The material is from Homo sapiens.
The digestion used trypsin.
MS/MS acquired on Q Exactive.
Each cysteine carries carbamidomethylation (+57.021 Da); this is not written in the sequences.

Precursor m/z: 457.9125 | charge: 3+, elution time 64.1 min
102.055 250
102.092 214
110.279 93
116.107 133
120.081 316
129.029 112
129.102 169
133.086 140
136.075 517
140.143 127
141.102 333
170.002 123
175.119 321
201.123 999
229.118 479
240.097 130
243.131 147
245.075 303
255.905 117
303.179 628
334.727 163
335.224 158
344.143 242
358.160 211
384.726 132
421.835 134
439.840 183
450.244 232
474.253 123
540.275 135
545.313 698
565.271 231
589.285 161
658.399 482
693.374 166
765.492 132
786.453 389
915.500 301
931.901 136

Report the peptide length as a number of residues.
Residues: 10.

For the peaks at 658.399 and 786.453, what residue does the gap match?
It works out to 128.054, which fits glutamine (Q) (residue mass 128.059).

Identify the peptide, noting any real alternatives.
VEDLEQLK[+114.0429]QR [0.99]

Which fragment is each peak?
immonium E at 102.055 | y1 at 175.119 | a2 at 201.123 | b2 at 229.118 | LE internal at 243.131 | ED internal at 245.075 | y2 at 303.179 | b3 at 344.143 | EDL internal at 358.160 | y3 at 545.313 | y4 at 658.399 | y5 at 786.453 | y6 at 915.500

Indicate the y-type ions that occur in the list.
y1, y2, y3, y4, y5 and y6.

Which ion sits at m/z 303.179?
m/z 303.179: y2, the last 2 residues (QR), charge 1+.